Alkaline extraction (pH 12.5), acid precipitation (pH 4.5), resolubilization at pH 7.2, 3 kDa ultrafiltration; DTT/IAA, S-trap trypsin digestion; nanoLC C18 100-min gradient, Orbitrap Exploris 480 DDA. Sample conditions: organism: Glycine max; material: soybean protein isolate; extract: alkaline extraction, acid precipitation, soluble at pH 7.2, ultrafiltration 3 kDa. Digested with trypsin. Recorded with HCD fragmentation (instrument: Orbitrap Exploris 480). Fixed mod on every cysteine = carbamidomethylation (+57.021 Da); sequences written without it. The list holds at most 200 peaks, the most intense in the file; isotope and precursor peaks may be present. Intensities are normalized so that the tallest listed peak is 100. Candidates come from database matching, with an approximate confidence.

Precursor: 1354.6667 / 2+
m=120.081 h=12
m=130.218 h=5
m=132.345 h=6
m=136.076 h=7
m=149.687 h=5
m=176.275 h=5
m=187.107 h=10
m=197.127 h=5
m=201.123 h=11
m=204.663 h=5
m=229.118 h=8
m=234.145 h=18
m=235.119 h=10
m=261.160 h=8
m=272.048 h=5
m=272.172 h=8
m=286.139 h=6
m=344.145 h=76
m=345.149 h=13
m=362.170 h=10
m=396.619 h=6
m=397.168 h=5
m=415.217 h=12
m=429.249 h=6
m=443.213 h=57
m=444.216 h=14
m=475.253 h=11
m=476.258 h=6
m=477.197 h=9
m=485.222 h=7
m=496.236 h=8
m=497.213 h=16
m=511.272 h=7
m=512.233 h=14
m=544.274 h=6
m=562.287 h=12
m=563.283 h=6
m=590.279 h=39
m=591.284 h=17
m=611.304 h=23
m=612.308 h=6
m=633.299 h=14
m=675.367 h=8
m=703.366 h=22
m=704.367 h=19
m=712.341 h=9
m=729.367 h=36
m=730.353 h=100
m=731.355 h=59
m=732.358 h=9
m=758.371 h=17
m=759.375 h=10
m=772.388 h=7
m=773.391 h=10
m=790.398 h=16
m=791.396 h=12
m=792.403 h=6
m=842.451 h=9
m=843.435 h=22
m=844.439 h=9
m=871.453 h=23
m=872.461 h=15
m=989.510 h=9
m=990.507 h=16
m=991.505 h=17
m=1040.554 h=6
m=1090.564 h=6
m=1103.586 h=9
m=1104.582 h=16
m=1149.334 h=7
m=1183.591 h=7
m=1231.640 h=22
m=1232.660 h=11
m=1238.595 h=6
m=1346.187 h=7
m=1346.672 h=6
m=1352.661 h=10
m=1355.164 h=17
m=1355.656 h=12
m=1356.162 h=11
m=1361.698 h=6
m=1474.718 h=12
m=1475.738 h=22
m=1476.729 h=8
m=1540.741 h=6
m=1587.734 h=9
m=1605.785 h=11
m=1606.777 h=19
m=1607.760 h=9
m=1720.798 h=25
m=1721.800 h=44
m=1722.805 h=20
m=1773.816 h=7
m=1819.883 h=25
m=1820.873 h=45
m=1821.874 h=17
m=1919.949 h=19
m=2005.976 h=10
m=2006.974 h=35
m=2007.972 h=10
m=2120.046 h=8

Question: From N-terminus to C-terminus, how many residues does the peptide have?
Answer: Number of residues: 24.

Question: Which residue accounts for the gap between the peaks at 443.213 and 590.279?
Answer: The gap equals 147.066 and corresponds to phenylalanine (F), which has a residue mass of 147.068.

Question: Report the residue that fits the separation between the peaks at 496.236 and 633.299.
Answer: Gap 137.063: histidine (H), residue mass 137.059.

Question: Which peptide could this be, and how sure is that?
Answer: DLDVFLSVVDMNEGALFLPHFN[Deamidated]SK
Conf.: 95%

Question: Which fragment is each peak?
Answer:
234.145: y2 +SK
496.236: y4 +FN[Deamidated]
633.299: y5 +H
730.353: y6 +P
843.435: y7 +L
990.507: y8 +F
1103.586: y9 +L
1231.640: y11 +GA
1474.718: y13 +NE
1605.785: y14 +M
1720.798: y15 +D
1819.883: y16 +V
2005.976: y18 +SV
229.118: b2 +DL
344.145: b3 +D
443.213: b4 +V
590.279: b5 +F
703.366: b6 +L
790.398: b7 +S
712.341: y6-H2O
772.388: b7-H2O
871.453: b8-H2O
1587.734: b15-H2O
201.123: a2
415.217: a4
562.287: a5
675.367: a6
187.107: int. SV
235.119: int. PH
261.160: int. FL
362.170: int. DVF
475.253: int. LDVF
497.213: int. PHFN[Deamidated]
120.081: imm. F
345.149: b3 M+1
444.216: b4 M+1
476.258: int. LDVF M+1
591.284: b5 M+1
704.367: b6 M+1
731.355: y6 M+1
732.358: y6 M+2
791.396: b7 M+1
792.403: b7 M+2
844.439: y7 M+1
872.461: b8-H2O M+1
991.505: y8 M+1
1606.777: y14 M+1
1721.800: y15 M+1
1722.805: y15 M+2
1820.873: y16 M+1
1821.874: y16 M+2

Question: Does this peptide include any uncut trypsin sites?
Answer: No site was missed.

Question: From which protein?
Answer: Beta-conglycinin alpha' subunit (CG-1, P11827, Glycine max), residues 451 to 474 (shared; other genes: 4).

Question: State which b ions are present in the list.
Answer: b2, b3, b4, b5, b6 and b7.